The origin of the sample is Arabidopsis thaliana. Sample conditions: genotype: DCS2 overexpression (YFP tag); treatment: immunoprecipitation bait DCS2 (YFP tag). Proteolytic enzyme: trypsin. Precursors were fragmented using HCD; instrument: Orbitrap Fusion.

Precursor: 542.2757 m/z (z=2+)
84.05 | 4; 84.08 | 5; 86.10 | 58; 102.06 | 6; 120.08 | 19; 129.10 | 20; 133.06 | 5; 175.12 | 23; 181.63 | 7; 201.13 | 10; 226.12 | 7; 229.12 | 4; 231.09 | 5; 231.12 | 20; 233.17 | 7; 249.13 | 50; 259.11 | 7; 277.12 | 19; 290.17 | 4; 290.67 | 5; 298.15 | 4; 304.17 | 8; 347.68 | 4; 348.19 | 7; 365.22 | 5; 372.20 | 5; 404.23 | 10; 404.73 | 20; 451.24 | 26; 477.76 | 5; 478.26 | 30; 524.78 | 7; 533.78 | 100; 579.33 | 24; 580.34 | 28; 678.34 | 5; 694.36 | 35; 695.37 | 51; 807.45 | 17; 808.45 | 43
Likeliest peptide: EFLDKFER
Confidence: 99%
Modified residues: none; Elemental formula: C50H74N12O15; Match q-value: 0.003; Precursor neutral mass: 1082.537 Da
Peaks accounted for: 84.05 = Imm-E-H2O | 84.08 = Imm-K-NH3 | 86.10 = Imm-L/I | 102.06 = a1 | 120.08 = Imm-F | 175.12 = y1 | 201.13 = internal LD-CO | 229.12 = internal LD | 249.13 = a2 | 259.11 = b2-H2O | 277.12 = b2 | 290.17 = y4++ | 304.17 = y2 | 347.68 = y5++ | 372.20 = b3-H2O | 404.23 = y6++ | 451.24 = y3 | 477.76 = y7++ | 579.33 = y4 | 694.36 = y5 | 807.45 = y6